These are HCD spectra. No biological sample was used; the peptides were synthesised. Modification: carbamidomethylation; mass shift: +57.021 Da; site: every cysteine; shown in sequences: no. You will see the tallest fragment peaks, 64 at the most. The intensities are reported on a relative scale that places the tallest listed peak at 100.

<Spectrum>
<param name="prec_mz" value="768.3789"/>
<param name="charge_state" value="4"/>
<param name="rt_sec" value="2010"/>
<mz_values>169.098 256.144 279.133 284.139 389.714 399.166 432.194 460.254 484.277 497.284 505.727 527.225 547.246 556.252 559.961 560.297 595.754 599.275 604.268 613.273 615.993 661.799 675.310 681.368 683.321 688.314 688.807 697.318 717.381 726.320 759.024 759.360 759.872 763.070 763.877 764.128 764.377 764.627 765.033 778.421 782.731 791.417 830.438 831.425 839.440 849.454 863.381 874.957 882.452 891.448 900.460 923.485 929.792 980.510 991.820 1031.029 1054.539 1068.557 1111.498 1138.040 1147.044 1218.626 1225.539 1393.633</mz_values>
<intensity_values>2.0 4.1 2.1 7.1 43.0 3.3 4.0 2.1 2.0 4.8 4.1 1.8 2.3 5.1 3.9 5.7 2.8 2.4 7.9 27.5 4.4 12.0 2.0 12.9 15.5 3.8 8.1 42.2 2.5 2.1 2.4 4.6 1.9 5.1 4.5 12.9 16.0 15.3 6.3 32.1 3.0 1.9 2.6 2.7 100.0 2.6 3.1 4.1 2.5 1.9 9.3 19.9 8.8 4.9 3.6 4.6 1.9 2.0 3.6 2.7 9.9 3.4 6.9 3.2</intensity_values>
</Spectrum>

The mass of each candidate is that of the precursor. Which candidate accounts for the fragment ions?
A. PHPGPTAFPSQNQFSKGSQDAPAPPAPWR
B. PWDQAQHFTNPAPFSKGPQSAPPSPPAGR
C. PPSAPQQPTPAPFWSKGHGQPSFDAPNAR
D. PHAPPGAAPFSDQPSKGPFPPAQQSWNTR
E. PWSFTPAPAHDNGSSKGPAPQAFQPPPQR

Candidate B.

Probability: 99%
Matched peaks: y(5) (497.284), y(7) (681.368), y(8) (778.421), y(8)²⁺ (389.714), y(9) (849.454), y(13) (1218.626), y(15)²⁺ (717.381), y(17)²⁺ (839.440), y(17)³⁺ (559.961), y(18)²⁺ (874.957), y(19)²⁺ (923.485), y(19)³⁺ (615.993), y(20)²⁺ (980.510), y(21)²⁺ (1031.029), y(26)³⁺ (891.448), y(27)³⁺ (929.792), y(28)³⁺ (991.820), b(2) (284.139), b(3) (399.166), b(4) (527.225), b(6) (726.320), b(7) (863.381), b(7)²⁺ (432.194), b(8)²⁺ (505.727), b(9) (1111.498), b(9)²⁺ (556.252), b(10) (1225.539), b(10)²⁺ (613.273), b(11)²⁺ (661.799), b(12) (1393.633), b(12)²⁺ (697.318), b(21)²⁺ (1147.044), b(21)³⁺ (765.033), y(17)-H2O²⁺ (830.438), b(9)-H2O²⁺ (547.246), b(10)-H2O²⁺ (604.268), b(12)-H2O²⁺ (688.314), b(12)-NH3²⁺ (688.807), b(21)-H2O²⁺ (1138.040), a(2) (256.144), precursor-H2O⁴⁺ (763.877), precursor-NH3⁴⁺ (764.128), int(PA) (169.098), int(PFSK) (460.254), y(17)³⁺+i (560.297), precursor-NH3⁴⁺+i (764.377), precursor-NH3⁴⁺+2i (764.627)